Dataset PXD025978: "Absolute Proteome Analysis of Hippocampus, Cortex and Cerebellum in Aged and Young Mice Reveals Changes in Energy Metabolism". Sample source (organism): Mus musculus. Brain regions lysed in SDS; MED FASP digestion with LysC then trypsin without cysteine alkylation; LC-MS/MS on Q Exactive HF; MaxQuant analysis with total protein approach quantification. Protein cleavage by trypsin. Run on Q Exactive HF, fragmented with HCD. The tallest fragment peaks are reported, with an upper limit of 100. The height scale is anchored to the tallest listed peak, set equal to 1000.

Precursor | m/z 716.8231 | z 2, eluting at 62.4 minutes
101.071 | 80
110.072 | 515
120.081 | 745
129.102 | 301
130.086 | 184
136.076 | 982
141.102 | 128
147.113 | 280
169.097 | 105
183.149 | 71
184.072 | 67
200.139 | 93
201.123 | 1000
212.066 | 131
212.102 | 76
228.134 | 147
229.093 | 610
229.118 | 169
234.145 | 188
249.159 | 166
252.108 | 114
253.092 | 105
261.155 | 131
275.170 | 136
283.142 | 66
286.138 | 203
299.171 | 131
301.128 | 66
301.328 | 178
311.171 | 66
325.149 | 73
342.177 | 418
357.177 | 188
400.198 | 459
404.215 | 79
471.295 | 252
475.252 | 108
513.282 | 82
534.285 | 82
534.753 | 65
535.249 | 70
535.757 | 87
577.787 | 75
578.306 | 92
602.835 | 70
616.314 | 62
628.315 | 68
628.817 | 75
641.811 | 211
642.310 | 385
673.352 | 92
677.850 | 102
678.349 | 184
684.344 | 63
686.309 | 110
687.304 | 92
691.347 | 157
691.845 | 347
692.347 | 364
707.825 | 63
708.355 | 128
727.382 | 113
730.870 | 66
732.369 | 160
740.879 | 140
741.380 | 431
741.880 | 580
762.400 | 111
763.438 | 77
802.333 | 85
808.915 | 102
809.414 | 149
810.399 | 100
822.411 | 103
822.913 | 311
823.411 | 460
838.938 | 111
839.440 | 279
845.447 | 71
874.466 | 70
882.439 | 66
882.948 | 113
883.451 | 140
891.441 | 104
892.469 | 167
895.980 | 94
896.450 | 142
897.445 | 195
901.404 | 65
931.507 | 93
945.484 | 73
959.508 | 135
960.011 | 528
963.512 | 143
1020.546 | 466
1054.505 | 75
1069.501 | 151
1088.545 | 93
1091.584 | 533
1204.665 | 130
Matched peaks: y1 +K 147.113; y5 534.285; y7 +DI 762.400; y8 +E 891.441; y9 +Y 1054.505; y1-H2O 129.102; y1-NH3 130.086; a1 101.071; prec-H2O(2+) 707.825; F immonium 120.081; Y immonium 136.076
Putative peptide: QCFYEDITQGTK - fairly confident, 90%
Modifications: none
Chemical formula: C62H93N15O22S
Calculated mass: 1431.6340 Da
Mass error: -1.7 ppm
Matched intensity: 16%
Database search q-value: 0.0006
Organism: Mus musculus
Order not fixed by the main ion series: Q1-F3, D6-I7, T8-T11